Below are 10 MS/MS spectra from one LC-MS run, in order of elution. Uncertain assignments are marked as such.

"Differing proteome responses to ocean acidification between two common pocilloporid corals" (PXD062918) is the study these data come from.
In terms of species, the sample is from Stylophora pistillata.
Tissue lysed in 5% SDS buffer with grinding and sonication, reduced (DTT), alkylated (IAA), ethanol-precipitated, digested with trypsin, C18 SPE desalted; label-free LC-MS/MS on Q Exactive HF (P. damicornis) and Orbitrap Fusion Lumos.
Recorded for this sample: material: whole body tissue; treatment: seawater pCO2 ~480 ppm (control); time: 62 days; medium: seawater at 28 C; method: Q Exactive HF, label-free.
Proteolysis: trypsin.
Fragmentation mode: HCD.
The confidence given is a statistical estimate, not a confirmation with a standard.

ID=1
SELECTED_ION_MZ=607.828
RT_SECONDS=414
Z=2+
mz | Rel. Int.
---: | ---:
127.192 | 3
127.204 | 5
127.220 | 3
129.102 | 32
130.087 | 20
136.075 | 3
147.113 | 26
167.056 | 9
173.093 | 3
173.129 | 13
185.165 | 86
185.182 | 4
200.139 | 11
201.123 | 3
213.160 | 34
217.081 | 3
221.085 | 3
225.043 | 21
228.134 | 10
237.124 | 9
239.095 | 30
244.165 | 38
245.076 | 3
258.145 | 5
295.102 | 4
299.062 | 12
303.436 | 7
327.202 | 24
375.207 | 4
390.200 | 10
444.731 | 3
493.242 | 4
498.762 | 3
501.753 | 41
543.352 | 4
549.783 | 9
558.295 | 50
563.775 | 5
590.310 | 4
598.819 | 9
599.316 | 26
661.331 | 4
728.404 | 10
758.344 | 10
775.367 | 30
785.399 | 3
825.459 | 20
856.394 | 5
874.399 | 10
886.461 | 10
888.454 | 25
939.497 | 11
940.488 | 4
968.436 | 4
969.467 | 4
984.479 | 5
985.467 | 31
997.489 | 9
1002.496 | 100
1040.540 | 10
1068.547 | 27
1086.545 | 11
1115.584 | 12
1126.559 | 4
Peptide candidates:
* VLNINRDNEK (99%)
PTMs: none
Intensity explained: 71%
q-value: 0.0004
Residues the ladder does not order: R6-D7
Ions assigned:
y8 1002.496
a2 185.165
y9^2+ 558.295
y8^2+ 501.753
b2 213.160
y1-H2O 129.102
y8-NH3 985.467
y6 775.367
b9 1068.547
precursor-NH3^2+ 599.316
y1 147.113
y7 888.454
b3 327.202
y1-NH3 130.087
b7 825.459
y9 1115.584
b8 939.497
internal-LN-CO 200.139
y6-NH3 758.344
internal-LN 228.134
y3 390.200
y9-NH3^2+ 549.783
precursor-H2O^2+ 598.819
y8-H2O 984.479
y2-H2O 258.145
y5 661.331
y8-NH3^2+ 493.242
y7^2+ 444.731

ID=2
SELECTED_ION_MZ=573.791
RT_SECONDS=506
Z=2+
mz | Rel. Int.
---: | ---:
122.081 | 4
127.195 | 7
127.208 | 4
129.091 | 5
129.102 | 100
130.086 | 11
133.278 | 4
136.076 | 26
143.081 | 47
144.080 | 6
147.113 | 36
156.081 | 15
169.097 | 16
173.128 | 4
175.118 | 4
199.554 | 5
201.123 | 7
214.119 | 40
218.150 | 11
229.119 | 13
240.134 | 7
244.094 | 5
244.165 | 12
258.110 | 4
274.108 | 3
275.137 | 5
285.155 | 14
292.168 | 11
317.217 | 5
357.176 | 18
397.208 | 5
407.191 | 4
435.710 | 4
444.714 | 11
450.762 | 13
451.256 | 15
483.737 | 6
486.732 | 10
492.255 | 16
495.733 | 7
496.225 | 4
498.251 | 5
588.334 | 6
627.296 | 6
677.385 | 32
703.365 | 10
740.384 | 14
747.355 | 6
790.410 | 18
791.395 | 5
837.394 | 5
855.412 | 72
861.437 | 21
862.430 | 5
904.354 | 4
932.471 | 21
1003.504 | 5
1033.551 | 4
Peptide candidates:
* YKDLETSYK (99%)
PTMs: none
Intensity explained: 41%
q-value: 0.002
Residues the ladder does not order: none
Ions assigned:
y1-H2O 129.102
y7 855.412
y1 147.113
immonium Y 136.076
y8^2+ 492.255
y6 740.384
b2 292.168
y1-NH3 130.086
y5 627.296
y8-NH3^2+ 483.737
y3 397.208
b2-NH3 275.137
y4 498.251
b7 837.394
b3 407.191

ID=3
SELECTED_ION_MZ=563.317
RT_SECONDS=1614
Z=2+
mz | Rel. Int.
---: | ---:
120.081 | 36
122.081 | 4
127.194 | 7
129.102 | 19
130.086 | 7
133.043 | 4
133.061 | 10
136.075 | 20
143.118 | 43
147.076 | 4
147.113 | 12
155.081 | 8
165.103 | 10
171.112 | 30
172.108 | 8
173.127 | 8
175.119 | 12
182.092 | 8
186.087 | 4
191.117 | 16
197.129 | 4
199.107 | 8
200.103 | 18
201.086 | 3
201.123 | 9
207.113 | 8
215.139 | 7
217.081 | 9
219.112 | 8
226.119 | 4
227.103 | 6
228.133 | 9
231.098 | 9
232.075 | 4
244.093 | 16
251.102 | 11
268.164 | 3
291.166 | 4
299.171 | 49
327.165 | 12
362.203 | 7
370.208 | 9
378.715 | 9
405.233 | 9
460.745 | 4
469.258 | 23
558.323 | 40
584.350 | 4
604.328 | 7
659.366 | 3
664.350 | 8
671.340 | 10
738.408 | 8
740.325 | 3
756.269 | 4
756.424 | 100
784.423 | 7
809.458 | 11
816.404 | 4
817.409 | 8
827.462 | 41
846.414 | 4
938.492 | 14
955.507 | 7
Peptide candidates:
* IGGAAAGVPGEVK (90%)
PTMs: none
Intensity explained: 51%
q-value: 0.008
Residues the ladder does not order: I1-G2, A6-V12
Ions assigned:
y8 756.424
b4 299.171
a2 143.118
y9 827.462
b2 171.112
y11-H2O^2+ 469.258
y1-H2O 129.102
internal-GAA 200.103
y11-NH3 938.492
y1 147.113
y8^2+ 378.715
b5 370.208
b3 228.133
y9-H2O^2+ 405.233
internal-PG 155.081
y8-H2O 738.408
y1-NH3 130.086
internal-VP 197.129
internal-GGA 186.087

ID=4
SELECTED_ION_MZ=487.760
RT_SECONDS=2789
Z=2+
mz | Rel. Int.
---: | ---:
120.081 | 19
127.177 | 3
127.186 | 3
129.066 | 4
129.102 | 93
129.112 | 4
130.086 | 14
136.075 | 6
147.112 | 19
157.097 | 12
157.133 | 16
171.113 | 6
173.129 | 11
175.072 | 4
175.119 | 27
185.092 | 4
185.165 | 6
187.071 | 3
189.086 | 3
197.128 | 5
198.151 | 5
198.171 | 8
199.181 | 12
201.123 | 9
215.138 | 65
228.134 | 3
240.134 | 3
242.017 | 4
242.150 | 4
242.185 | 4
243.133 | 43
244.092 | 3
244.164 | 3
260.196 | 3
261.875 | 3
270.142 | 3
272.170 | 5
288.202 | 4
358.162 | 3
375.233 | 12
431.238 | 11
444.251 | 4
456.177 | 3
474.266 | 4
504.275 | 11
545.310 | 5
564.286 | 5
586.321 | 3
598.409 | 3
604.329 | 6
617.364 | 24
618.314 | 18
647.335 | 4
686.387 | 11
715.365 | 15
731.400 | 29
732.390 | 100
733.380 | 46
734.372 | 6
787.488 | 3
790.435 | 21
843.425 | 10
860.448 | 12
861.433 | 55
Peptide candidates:
* IEDLESLR (99%)
PTMs: none
Intensity explained: 45%
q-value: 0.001
Residues the ladder does not order: none
Ions assigned:
y6 732.390
a2 215.138
y7 861.433
b2 243.133
y1 175.119
y5 617.364
y6-NH3 715.365
y3 375.233
internal-SL-CO 173.129
y4 504.275
y7-H2O 843.425
internal-SL 201.123
immonium R 129.112
y2 288.202
b3 358.162

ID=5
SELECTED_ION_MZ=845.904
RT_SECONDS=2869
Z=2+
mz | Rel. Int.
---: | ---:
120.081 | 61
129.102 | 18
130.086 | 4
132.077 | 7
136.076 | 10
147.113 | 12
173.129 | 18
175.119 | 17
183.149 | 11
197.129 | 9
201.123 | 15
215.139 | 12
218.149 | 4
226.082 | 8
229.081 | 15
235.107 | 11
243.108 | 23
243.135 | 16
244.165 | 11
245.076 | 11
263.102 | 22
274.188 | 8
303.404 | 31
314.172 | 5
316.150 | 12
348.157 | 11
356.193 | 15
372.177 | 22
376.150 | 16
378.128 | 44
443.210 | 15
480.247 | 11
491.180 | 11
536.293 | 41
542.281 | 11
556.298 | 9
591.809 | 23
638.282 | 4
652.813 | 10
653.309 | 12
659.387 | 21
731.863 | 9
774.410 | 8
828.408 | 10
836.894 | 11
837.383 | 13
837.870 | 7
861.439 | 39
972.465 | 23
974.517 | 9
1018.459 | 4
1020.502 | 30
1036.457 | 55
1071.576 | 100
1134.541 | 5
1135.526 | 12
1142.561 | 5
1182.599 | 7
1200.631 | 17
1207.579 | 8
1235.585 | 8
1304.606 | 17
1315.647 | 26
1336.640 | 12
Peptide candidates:
* [Acetyl]-ADFDEPISDQEKVR (99%)
PTMs: acetylation on the N-terminus
Intensity explained: 55%
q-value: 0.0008
Residues the ladder does not order: A1-D2, Q10-K12
Ions assigned:
y9 1071.576
immonium F 120.081
internal-DFD 378.128
y9^2+ 536.293
y7 861.439
y11 1315.647
y10-H2O^2+ 591.809
internal-DF 263.102
y5 659.387
internal-IS-CO 173.129
y1 175.119
y10 1200.631
b3 376.150
internal-IS 201.123
b2 229.081
precursor-NH3^2+ 837.383
internal-ISD 316.150
a3 348.157
precursor-H2O^2+ 836.894
b4 491.180
internal-DF-CO 235.107
internal-DE 245.076
y12^2+ 731.863
y8 974.517
y2 274.188
y6 774.410
y10-H2O 1182.599
Another precursor seems to contribute: NQLTTNPENTVFDAK/2 at m/z 846.42, with y1 147.113, y2 218.149, b2 243.108, b3 356.193, y4 480.247, y9 1020.502, y10 1134.541, y11 1235.585, y12 1336.640

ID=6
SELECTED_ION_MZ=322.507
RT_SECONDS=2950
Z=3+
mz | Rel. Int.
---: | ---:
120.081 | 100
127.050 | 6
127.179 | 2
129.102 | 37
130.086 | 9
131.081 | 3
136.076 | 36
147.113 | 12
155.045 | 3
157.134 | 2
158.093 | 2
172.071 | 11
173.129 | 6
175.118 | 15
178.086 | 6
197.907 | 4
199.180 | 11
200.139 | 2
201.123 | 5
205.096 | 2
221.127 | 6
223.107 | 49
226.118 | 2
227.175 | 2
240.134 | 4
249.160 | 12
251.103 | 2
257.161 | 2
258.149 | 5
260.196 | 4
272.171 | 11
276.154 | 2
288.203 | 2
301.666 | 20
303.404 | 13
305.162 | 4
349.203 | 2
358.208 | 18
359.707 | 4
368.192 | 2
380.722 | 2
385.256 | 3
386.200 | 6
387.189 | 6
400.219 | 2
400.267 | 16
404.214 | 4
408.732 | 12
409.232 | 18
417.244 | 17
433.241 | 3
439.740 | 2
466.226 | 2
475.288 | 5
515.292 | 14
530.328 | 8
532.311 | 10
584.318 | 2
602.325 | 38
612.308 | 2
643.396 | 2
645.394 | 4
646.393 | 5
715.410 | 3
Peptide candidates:
* SYLSDKPR (99%)
PTMs: none
Intensity explained: 38%
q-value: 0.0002
Residues the ladder does not order: none
Ions assigned:
a2 223.107
y5 602.325
immonium Y 136.076
y5^2+ 301.666
y6^2+ 358.208
y3 400.267
y1 175.118
y4 515.292
y2 272.171
y4^2+ 258.149
y6 715.410
y5-H2O 584.318
y7^2+ 439.740
b2 251.103
y6-H2O^2+ 349.203
y1-NH3 158.093

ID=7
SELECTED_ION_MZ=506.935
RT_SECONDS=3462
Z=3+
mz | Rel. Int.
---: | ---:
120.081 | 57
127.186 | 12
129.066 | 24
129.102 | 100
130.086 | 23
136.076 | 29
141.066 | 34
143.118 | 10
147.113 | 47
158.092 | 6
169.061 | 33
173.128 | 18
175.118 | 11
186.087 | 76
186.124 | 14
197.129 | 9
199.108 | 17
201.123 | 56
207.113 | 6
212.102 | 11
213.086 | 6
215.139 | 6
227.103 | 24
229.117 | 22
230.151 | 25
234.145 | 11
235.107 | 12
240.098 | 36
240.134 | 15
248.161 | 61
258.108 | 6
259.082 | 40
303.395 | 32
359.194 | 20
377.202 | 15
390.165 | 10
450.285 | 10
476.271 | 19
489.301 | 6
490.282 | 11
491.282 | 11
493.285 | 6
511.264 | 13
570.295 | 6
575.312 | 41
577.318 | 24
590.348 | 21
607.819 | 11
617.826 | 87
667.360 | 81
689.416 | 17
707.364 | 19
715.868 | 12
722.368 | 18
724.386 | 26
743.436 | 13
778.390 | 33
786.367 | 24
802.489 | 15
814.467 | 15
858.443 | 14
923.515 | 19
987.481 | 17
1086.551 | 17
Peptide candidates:
* ANVGRPAEFTVETK (99%)
PTMs: none
Intensity explained: 57%
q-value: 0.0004
Residues the ladder does not order: A1-N2, G4-R5, P6-E8
Ions assigned:
y1-H2O 129.102
y11^2+ 617.826
y12^2+ 667.360
b2 186.087
y2 248.161
immonium F 120.081
internal-TV 201.123
y1 147.113
b8-NH3 778.390
b2-NH3 169.061
y6 724.386
y2-H2O 230.151
y5 577.318
y1-NH3 130.086
internal-VE 229.117
y3-H2O 359.194
y4 476.271
y6-NH3 707.364
internal-TV-CO 173.128
y3 377.202
y9^2+ 511.264
y13-NH3^2+ 715.868
a2 158.092

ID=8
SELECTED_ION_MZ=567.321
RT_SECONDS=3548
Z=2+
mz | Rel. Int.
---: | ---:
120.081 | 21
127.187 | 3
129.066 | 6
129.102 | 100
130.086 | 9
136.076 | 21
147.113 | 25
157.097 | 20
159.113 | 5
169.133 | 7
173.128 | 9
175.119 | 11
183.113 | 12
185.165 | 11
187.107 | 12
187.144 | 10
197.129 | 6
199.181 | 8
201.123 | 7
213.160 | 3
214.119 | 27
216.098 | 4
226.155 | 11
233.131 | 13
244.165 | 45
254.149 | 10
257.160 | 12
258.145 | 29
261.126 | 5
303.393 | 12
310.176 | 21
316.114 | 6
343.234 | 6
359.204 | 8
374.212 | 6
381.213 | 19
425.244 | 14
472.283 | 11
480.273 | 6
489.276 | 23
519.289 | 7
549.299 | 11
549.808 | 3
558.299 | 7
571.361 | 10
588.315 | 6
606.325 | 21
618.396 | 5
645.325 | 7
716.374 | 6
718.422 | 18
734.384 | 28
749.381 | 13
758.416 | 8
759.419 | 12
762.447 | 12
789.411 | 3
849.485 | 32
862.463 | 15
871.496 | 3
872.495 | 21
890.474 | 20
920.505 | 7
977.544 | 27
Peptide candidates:
* GVGASGSFKVPK (99%)
PTMs: none
Intensity explained: 48%
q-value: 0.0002
Residues the ladder does not order: G1-V2, G6-S7, F8-K9
Ions assigned:
a2 129.102
y2 244.165
y8 849.485
b3 214.119
y10 977.544
y1 147.113
y10^2+ 489.276
immonium F 120.081
b2 157.097
b10 890.474
y8^2+ 425.244
y7 762.447
y2-H2O 226.155
y1-NH3 130.086
y9 920.505
internal-VP-CO 169.133
y3 343.234
y10-H2O^2+ 480.273
internal-VP 197.129
internal-GA 129.066
y5 618.396
internal-GAS 216.098

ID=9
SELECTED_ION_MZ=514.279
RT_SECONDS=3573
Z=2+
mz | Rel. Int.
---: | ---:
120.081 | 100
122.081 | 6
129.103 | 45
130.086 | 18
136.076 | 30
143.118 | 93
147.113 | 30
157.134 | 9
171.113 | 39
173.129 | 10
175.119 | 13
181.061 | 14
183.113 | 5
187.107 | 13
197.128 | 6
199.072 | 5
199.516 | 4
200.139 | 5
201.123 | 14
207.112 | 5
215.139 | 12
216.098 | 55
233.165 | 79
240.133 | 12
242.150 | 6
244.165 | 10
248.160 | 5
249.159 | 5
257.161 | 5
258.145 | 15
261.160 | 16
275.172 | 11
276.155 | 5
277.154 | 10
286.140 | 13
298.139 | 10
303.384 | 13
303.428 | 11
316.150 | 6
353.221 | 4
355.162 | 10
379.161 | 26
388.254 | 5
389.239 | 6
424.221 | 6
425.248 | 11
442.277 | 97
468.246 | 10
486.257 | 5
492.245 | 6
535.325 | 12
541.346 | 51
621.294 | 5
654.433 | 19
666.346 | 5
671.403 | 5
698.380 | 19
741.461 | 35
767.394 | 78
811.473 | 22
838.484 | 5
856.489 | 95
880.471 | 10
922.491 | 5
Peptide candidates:
* FITNYLEK (70%)
* FITNYIEK (30%)
Ions assigned (best match):
immonium F 120.081
a2 233.165
y6 767.394
y1-H2O 129.103
immonium Y 136.076
y1 147.113
internal-TNY 379.161
y1-NH3 130.086
b2 261.160
y2-H2O 258.145
y7 880.471
y3 389.239
internal-ITNY 492.245
y5 666.346
y2 276.155
Another precursor seems to contribute: AVDSLVPIGR/2 at m/z 513.80, with b2 171.113, y1 175.119, b3 286.140, y4 442.277, b5 486.257, y5 541.346, y6 654.433, y7 741.461, y8 856.489

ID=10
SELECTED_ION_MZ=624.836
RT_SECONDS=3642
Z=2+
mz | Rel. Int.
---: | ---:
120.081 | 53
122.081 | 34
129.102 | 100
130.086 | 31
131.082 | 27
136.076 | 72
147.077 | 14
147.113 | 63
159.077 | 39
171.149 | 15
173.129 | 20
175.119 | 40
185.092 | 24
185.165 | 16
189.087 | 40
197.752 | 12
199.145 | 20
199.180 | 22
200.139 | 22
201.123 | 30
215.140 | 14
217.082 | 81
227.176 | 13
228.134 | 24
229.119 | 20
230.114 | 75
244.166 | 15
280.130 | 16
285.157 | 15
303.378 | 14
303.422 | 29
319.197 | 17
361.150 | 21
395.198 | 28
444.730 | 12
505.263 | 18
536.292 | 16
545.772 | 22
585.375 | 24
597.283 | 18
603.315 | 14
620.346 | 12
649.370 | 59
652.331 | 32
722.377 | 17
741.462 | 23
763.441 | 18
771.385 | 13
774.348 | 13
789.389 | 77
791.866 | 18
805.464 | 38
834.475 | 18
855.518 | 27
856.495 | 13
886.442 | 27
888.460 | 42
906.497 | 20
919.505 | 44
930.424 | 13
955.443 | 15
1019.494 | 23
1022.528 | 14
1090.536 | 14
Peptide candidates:
* SELNGVIM[Oxidation]TLR (99%)
PTMs: oxidation on M8
Intensity explained: 20%
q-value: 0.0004
Residues the ladder does not order: S1-E2, G5-V6, M8-L10
Ions assigned:
b2 217.082
y5 649.370
y8 919.505
y1 175.119
a2 189.087
y7 805.464
y5-CH4SO 585.375
y7-CH4SO 741.462
y4 536.292